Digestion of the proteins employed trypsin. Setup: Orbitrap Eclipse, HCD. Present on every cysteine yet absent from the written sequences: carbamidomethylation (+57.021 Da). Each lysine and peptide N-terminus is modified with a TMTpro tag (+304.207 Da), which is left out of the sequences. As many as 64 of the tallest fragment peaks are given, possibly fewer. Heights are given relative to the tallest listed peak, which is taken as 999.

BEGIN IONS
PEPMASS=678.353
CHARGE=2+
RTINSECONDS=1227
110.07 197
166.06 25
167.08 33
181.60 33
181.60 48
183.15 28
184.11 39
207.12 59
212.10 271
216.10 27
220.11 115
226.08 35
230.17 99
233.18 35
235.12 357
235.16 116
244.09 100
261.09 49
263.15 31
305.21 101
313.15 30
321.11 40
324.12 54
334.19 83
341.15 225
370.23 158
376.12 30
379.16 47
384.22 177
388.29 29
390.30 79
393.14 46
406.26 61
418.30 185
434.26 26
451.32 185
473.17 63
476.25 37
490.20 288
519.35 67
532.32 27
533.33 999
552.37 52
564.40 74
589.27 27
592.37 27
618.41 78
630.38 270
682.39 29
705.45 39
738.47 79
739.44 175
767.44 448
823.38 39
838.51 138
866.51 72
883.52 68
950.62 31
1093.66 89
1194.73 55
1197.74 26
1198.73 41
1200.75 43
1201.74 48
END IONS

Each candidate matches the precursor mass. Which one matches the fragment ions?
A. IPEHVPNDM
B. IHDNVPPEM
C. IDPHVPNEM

Answer: C

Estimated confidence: firm
Peak annotations: 393.14 is y3, 490.20 is y4, 589.27 is y5, 823.38 is y7, 418.30 is b1, 533.33 is b2, 630.38 is b3, 767.44 is b4, 384.22 is b4^2, 866.51 is b5, 261.09 is y2-H2O, 376.12 is y3-NH3, 473.17 is y4-NH3, 390.30 is a1, 739.44 is a4, 838.51 is a5, 184.11 is internal-PN-CO, 207.12 is internal-PH-CO, 212.10 is internal-PN, 216.10 is internal-NE-CO, 226.08 is internal-NE-H2O, 235.12 is internal-PH, 244.09 is internal-NE, 334.19 is internal-PHV, 341.15 is internal-PNE, 110.07 is immonium H, 305.21 is cleaved tag